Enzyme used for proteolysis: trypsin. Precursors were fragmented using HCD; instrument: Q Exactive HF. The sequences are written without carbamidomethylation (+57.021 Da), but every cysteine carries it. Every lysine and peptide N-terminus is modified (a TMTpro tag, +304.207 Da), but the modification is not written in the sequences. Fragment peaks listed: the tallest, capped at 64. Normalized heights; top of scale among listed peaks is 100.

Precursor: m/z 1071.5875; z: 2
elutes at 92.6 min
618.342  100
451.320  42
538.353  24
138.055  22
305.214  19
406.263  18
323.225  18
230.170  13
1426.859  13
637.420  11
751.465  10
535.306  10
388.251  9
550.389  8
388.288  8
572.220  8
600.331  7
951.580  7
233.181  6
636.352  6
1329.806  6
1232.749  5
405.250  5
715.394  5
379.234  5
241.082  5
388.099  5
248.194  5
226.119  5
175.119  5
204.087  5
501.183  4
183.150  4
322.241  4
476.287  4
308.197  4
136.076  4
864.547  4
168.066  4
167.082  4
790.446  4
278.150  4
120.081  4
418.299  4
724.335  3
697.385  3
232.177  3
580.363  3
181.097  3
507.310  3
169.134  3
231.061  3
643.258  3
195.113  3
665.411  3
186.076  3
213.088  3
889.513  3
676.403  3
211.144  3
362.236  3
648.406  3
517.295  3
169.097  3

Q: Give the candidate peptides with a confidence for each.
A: TET(+79.97)PPPLASLNVSK (very high, 99%)

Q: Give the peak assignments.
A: {"PL-CO internal": 183.150, "PP internal": 195.113, "PL internal": 211.144, "tag ion": 305.214, "PPL internal": 308.197, "PPLA internal": 379.234, "PPPL internal": 405.250, "b(1)": 406.263, "y(1)": 451.320, "PPPLA internal": 476.287, "a(2)": 507.310, "b(2)-H2O": 517.295, "b(2)": 535.306, "y(2)": 538.353, "b(3)-H3PO4": 618.342, "y(3)": 637.420, "y(10)²⁺": 665.411, "b(4)-H3PO4": 715.394, "y(4)": 751.465, "y(5)": 864.547, "y(6)": 951.580, "y(9)": 1232.749, "y(10)": 1329.806, "y(11)": 1426.859}

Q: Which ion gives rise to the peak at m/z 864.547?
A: Ion y(5) is the peak at m/z 864.547: the last 5 residues (LNVSK), charge 1+.

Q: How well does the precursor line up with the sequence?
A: Since the calculated m/z is 1071.5888, the error works out to -1.2 ppm.

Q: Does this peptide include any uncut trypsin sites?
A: No.

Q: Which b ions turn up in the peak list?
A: b1 and b2.